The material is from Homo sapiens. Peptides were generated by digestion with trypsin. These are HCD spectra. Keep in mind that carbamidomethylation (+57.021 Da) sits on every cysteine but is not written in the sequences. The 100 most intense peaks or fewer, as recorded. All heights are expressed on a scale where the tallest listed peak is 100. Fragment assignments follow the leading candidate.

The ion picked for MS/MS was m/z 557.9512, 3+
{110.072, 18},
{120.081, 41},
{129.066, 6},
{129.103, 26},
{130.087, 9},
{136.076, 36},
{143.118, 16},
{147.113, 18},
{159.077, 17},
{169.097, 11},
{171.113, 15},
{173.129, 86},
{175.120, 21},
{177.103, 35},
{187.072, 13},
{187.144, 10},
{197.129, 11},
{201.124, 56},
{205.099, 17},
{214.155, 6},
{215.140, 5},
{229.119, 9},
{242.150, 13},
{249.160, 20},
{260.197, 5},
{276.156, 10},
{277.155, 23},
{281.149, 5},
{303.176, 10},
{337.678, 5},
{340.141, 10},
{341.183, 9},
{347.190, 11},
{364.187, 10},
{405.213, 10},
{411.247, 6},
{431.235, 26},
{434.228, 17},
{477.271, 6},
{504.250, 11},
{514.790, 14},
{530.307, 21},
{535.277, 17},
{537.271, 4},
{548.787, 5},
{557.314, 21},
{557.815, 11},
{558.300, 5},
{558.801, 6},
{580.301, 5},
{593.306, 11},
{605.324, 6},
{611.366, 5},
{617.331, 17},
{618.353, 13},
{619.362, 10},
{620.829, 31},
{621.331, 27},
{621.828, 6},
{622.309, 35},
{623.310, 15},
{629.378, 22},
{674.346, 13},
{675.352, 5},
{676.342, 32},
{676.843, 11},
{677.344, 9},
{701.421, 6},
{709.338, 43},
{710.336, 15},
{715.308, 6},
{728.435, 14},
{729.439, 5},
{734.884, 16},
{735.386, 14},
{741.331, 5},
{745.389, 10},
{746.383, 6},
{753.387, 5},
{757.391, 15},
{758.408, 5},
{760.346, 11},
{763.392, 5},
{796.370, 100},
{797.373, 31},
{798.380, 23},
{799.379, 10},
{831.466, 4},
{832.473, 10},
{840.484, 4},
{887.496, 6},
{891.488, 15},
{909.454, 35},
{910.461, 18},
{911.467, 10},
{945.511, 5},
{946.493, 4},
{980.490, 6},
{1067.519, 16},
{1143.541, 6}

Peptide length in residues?
It has 16 residues.

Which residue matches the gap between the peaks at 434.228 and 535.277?
Measured gap 101.049 versus residue mass 101.048: a match to threonine (T).

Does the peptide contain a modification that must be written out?
Nope.

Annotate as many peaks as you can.
  147.113 y1 +K
  276.156 y2 +E
  347.190 y3 +A
  434.228 y4 +S
  535.277 y5 +T
  622.309 y6 +S
  709.338 y7 +S
  796.370 y8 +S
  909.454 y9 +L
  980.490 y10 +A
  1067.519 y11 +S
  201.124 b2 +TV
  364.187 b3 +Y
  477.271 b4 +L
  605.324 b5 +Q
  763.392 b7 +SA
  129.103 y1-H2O
  130.087 y1-NH3
  674.346 b6-H2O
  745.389 b7-H2O
  945.511 b9-H2O
  946.493 b9-NH3
  173.129 a2
  159.077 SA internal
  214.155 LQ-CO internal
  242.150 LQ internal
  249.160 YL-CO internal
  277.155 YL internal
  405.213 YLQ internal
  136.076 Y immonium
  623.310 y6+i
  675.352 b6-H2O+i
  710.336 y7+i
  797.373 y8+i
  798.380 y8+2i
  799.379 y8+3i
  910.461 y9+i
  911.467 y9+2i

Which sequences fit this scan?
TVYLQSALSSSTSAEK
Confidence: 99%

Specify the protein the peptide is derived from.
Etoposide-induced protein 2.4 homolog (EI24, O14681), residues 308 to 323.

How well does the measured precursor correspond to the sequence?
The calculated value is m/z 557.9527, and the resulting error is -2.7 ppm.

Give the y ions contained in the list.
y1, y2, y3, y4, y5, y6, y7, y8, y9, y10 and y11.

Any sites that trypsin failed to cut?
No.